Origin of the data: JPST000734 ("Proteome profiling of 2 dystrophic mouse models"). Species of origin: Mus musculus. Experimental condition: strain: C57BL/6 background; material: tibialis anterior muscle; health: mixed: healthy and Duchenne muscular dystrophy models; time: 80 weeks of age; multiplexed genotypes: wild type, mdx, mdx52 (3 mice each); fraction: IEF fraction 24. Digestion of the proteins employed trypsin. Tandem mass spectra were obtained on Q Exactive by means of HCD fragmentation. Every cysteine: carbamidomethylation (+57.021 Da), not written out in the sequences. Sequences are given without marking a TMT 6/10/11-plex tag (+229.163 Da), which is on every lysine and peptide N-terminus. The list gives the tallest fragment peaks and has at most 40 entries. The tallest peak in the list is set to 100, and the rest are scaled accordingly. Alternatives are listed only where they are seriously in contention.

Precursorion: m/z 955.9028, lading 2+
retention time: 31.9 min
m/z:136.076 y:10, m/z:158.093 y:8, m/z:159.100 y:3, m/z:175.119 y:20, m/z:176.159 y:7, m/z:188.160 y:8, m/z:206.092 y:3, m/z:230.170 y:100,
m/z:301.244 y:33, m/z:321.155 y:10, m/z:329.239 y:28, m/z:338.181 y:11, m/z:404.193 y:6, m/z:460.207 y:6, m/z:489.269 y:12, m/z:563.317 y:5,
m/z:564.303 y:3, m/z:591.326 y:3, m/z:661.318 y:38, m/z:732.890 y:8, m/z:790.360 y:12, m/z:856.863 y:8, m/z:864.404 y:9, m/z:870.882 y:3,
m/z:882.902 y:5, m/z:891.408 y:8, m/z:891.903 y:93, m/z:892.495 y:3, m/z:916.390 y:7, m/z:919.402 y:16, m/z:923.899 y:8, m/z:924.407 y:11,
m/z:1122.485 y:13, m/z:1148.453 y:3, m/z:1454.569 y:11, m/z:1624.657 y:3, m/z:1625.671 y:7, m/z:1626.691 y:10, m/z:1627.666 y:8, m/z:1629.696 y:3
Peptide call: VCGDEECSM[+15.9949]LM[+15.9949]YR
ID confidence: very high
Mass error: +1.5 ppm
Bond coverage: 7 of 12
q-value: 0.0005
Protein: Transport and Golgi organization protein 1 homolog (Mia3, Q8BI84)
Stretches of unproven order: G3-D4, C7-M11
Peaks accounted for:
* 175.119 = y1
* 338.181 = y2
* 329.239 = b1
* 489.269 = b2
* 661.318 = b4
* 790.360 = b5
* 919.402 = b6
* 158.093 = y1-NH3
* 321.155 = y2-NH3
* 1148.453 = b8-H2O
* 301.244 = a1
* 891.408 = a6
* 923.899 = precursor-CH4SO 2+
* 136.076 = imm(Y)
* 230.170 = whole tag
* 924.407 = precursor-CH4SO 2+ M+1